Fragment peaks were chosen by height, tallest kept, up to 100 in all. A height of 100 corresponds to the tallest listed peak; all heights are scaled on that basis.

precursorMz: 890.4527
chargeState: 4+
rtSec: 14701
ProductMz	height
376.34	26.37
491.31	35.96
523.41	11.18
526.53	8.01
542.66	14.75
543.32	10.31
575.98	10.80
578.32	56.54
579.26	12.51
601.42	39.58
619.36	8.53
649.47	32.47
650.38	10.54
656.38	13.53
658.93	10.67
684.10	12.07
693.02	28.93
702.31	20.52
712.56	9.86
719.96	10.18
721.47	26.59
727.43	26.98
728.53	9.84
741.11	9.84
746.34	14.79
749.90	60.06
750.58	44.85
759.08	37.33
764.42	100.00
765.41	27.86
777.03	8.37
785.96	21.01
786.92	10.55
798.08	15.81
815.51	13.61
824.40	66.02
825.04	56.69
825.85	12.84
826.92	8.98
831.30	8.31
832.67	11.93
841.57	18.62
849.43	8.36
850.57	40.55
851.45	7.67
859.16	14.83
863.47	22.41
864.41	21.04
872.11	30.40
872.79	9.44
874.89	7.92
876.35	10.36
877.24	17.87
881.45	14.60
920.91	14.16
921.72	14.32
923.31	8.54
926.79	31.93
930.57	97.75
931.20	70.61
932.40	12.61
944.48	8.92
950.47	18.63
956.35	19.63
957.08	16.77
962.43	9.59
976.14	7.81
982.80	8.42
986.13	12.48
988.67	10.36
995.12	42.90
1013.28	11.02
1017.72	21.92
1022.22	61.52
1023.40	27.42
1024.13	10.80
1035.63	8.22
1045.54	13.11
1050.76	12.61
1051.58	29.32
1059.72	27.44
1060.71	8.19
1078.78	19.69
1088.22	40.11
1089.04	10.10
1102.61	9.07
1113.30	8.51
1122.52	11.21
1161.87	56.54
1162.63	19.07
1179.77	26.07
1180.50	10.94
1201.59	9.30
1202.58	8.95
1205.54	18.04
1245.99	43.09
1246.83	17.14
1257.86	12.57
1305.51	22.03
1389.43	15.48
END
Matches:
- [+229.1629]-VLDVAC[+57.0215]GTGVDSIMLVEEGFSVTSVDASDK[+229.1629]	near certain
PTMs: a TMT 6/10/11-plex tag on the N-terminus, carbamidomethylation on C6 and a TMT 6/10/11-plex tag on K30
Elemental formula: C147[13C]8H254N34[15N]2O54S2
Protein: Glycine N-methyltransferase (Gnmt, P13255)
Location: 61-90
Organism: Rattus norvegicus
Fragment matches: 376.34 [y1], 491.31 [y2], 575.98 [y9²⁺], 578.32 [y3], 579.26 [y3 iso1], 619.36 [y10²⁺], 649.47 [y4], 650.38 [y4 iso1], 656.38 [b4], 693.02 [y11²⁺], 727.43 [b5], 728.53 [b5 iso1], 759.08 [b13²⁺], 764.42 [y5], 765.41 [y5 iso1], 850.57 [y14²⁺], 863.47 [y6], 872.11 [b15-H2O²⁺], 930.57 [b16²⁺], 944.48 [b7], 950.47 [y7], 995.12 [b17²⁺], 1022.22 [y17²⁺], 1045.54 [b8], 1051.58 [y8], 1059.72 [b18²⁺], 1078.78 [y18²⁺], 1088.22 [b19²⁺], 1102.61 [b9], 1161.87 [b20²⁺], 1179.77 [y20²⁺], 1201.59 [b10], 1257.86 [y22²⁺]

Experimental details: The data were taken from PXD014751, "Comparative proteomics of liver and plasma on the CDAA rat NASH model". The sample analysed here came from Rattus norvegicus. Rats were fed a choline-deficient L-amino acid-defined (CDAA) diet with cholesterol to induce NASH or a choline-supplemented (CSAA) control diet, and liver and plasma were profiled by TMT proteomics at 12 weeks to find fibrosis-predictive plasma biomarkers. Healthy and diseased animals were distributed equally across TMT plexes, and the results were integrated with liver RNA-Seq and histology. Proteolytic enzyme: trypsin. How were the spectra acquired? On Orbitrap Fusion Lumos, using CID. The fragment scans are low resolution (about ±0.5 m/z).